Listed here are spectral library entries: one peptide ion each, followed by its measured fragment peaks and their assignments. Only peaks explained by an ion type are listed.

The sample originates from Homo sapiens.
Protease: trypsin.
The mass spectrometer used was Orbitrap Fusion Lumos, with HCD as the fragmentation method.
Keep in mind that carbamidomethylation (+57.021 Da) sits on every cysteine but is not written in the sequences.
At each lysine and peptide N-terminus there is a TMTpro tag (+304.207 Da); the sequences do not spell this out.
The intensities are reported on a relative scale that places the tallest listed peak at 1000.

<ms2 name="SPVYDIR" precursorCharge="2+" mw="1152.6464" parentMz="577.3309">
<mz_array>136.076 158.092 169.134 175.119 197.128 271.176 279.097 288.203 305.214 364.252 386.203 392.247 403.230 475.219 549.267 560.373 588.368 745.388 751.431 762.414 866.457</mz_array>
<intensity_array>23 18 17 140 13 47 15 1000 33 21 11 159 11 41 12 24 84 14 29 53 372</intensity_array>
<annotation>"imm Y" "y1-NH3" "int. PV-CO" "y1" "int. PV" "y2-NH3" "int. YD" "y2" "cleaved tag" "a1" "y3-NH3" "b1" "y3" "int. PVYD" "y4-NH3" "a3" "b3" "y6-NH3" "b4" "y6" "b5"</annotation>
</ms2>
P(correct): 0.95

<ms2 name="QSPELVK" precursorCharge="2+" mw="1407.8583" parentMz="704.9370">
<mz_array>305.214 314.134 340.187 405.278 427.219 433.273 439.254 451.320 492.311 502.295 520.305 550.388 663.473 695.931 696.424 718.406 746.401 792.515 831.489 859.484 889.568 930.558 958.553 976.599</mz_array>
<intensity_array>234 40 51 161 58 840 35 901 140 45 845 394 383 147 117 54 389 76 113 622 1000 86 736 696</intensity_array>
<annotation>"cleaved tag" "int. SPE" "int. PEL" "a1" "int. SPEL" "b1" "int. PELV" "y1" "a2" "b2-H2O" "b2" "y2" "y3" "prec-H2O++" "prec-NH3++" "a4" "b4" "y4" "a5" "b5" "y5" "a6" "b6" "y6"</annotation>
</ms2>
P(correct): 0.99